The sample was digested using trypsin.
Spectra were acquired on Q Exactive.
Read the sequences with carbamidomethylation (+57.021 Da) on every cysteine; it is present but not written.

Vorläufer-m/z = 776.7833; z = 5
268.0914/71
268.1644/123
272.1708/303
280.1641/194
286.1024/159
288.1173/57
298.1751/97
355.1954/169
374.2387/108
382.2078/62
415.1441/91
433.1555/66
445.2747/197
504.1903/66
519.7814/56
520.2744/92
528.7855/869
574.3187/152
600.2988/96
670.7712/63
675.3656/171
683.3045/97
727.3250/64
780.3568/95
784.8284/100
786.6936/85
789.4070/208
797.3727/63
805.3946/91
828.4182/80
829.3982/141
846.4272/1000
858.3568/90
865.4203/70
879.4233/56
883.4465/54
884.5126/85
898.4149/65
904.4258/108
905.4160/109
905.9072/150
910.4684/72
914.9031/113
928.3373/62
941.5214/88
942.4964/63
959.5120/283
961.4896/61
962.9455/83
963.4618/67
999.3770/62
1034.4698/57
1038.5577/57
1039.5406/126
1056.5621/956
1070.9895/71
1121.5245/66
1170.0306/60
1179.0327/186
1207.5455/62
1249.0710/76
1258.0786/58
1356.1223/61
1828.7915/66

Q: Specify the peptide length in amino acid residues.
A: Length: 37 residues.

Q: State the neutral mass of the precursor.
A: It comes to 3878.880 Da, via (m/z − 1.00728) × 5.

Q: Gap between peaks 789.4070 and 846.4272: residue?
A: Taking the difference yields 57.0202, in agreement with glycine (G), residue mass 57.0215.

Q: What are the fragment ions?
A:
ion	m/z
internal GIP	268.16
internal PVT-H2O	280.16
b3-H2O	286.10
internal SEA	288.12
internal PVT	298.18
internal PVTG	355.20
y3	374.24
internal PIGN	382.21
b4-H2O	415.14
b4	433.16
y4	445.27
b5	504.19
y10-H2O(2+)	519.78
y10-NH3(2+)	520.27
y10(2+)	528.79
y5	574.32
b13(2+)	670.77
y6	675.37
b14(2+)	727.33
b15(2+)	784.83
y7	789.41
y8-H2O	828.42
y8-NH3	829.40
y8	846.43
b16(2+)	858.36
b26(3+)	904.43
b17-H2O(2+)	905.91
b17(2+)	914.90
y9-NH3	942.50
y9	959.51
b19-H2O(2+)	1034.47
y10-H2O	1038.56
y10-NH3	1039.54
y10	1056.56
b21(2+)	1121.52
b22-H2O(2+)	1170.03
b22(2+)	1179.03
b26(2+)	1356.12
b17	1828.79

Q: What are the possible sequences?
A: DTSEAETGHAFGHLDFLKEVGDPVTGIPIGNTEANLK (confident)

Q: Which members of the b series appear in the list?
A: b4, b5, b13, b14, b15, b16, b17, b21, b22 and b26.

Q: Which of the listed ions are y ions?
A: y3, y4, y5, y6, y7, y8, y9 and y10.

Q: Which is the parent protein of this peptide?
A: Rubrerythrin (rbr, A0A0K2GF07), residues 49 to 85.

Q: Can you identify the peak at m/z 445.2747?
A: The ion at m/z 445.2747 is y4, corresponding to the last 4 residues (ANLK), charge 1+.